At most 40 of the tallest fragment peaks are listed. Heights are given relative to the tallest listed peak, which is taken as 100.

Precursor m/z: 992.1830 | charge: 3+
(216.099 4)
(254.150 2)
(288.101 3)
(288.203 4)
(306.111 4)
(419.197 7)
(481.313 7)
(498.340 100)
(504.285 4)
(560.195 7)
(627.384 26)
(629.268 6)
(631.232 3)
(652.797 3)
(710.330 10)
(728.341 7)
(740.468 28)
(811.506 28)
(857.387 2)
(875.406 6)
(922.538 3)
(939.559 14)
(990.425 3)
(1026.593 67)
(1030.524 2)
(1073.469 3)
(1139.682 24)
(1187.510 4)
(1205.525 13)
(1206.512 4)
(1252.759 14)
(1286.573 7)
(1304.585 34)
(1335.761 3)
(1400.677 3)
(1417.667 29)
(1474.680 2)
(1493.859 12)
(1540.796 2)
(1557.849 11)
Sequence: ENFHTVFDTNVIGTM[+15.9949]LLSQALEPLLR
Certainty: 99%
Modified residues: oxidation on M15
Calculated mass: 2973.5270 Da
Bonds covered: 17 of 25
Organism: Verticillium dahliae
Measured neutral mass: 2973.527 Da
Stretches of unproven order: E1-T5, T9-N10, T14-M15, P23-L24, L25-R26
Labelled peaks:
a2 216.099
int. GTM[+15.9949]-H2O 288.101
y2 288.203
int. GTM[+15.9949] 306.111
int. IGTM[+15.9949] 419.197
y4-NH3 481.313
y4 498.340
y5 627.384
b5 629.268
b11 2+ 652.797
b6-H2O 710.330
b6 728.341
y6 740.468
y7 811.506
b7-H2O 857.387
b7 875.406
y8-NH3 922.538
y8 939.559
b8 990.425
y9 1026.593
b9-H2O 1073.469
y10 1139.682
b10-H2O 1187.510
b10 1205.525
y11 1252.759
b11-H2O 1286.573
b11 1304.585
b12 1417.667
b13 1474.680
y14-CH4SO 1493.859
y14 1557.849

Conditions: Sample species: Verticillium dahliae JR2. The study characterises the four velvet proteins of the plant-pathogenic fungus Verticillium dahliae (Vel1, Vel2, Vel3, Vos1) in development, secondary metabolism and tomato infection. For the proteomics part, GFP-tagged velvet proteins were affinity-purified from vegetative mycelium with GFP-Trap beads and compared with free GFP and wild-type controls to find interaction partners. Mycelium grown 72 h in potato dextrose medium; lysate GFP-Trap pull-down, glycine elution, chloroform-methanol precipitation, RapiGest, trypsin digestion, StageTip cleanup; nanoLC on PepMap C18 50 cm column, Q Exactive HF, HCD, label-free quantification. The proteins underwent trypsin digestion. Instrument: Q Exactive HF. Fragment peaks have been charge-reduced to 1+ wherever their charge could be determined.